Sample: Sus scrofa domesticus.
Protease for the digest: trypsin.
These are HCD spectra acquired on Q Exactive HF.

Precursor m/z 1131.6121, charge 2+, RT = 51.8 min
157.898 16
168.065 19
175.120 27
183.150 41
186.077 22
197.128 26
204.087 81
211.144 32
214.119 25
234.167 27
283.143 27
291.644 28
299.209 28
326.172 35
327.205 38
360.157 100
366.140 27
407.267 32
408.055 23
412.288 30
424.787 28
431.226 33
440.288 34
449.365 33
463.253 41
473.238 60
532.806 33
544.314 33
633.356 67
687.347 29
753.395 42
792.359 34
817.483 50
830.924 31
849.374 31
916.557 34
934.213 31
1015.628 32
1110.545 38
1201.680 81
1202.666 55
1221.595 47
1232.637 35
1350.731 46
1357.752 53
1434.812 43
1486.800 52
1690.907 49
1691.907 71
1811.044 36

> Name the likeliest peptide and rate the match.
IPFDVGFEGVGEVVALGLSASAK (prob. 0.99)

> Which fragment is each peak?
360.16: int PFD; 1201.68: y13; 1691.91: y18 isotope; 633.36: y7; 473.24: b4; 1357.75: y15; 1486.80: y16; 817.48: y9; 1690.91: y18; 463.25: y5; 183.15: a2; 916.56: y10; 1015.63: y11; 211.14: b2; 214.12: int GVG

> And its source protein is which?
15-oxoprostaglandin 13-reductase (PTGR3, A0A287A6F5), residues 92 to 114; it is shared, with other genes numbering 1.

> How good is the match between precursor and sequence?
The calculated m/z comes out at 1131.6045, for an error of +6.8 ppm.

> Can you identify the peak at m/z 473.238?
The peak at m/z 473.238 comes from b4, that is, the first 4 residues (IPFD), charge 1+.

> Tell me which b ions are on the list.
b2 and b4.